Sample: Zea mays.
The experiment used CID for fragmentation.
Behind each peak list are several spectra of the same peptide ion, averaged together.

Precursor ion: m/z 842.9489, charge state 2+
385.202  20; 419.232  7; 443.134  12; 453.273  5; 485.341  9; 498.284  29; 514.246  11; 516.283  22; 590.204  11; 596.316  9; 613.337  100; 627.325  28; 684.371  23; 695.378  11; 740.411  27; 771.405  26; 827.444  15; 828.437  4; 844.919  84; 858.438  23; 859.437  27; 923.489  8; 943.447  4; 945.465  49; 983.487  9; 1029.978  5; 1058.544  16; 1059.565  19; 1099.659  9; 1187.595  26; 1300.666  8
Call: AELALELSSSAPPPFR
Probability: 0.99
Mods: none; Elemental formula: C76H121N19O24; Share of listed intensity explained: 70%
Annotated peaks:
- y5, 613.337
- y9, 945.465
- b5, 498.284
- b6, 627.325
- b7, 740.411
- y11, 1187.595
- y7, 771.405
- y8, 858.438
- y6, 684.371
- y4, 516.283
- b4, 385.202
- y10 13C, 1059.565
- y10, 1058.544
- b8, 827.444
- b10-H2O, 983.487
- y5-NH3, 596.316
- y12, 1300.666
- y3, 419.232
- b8 13C, 828.437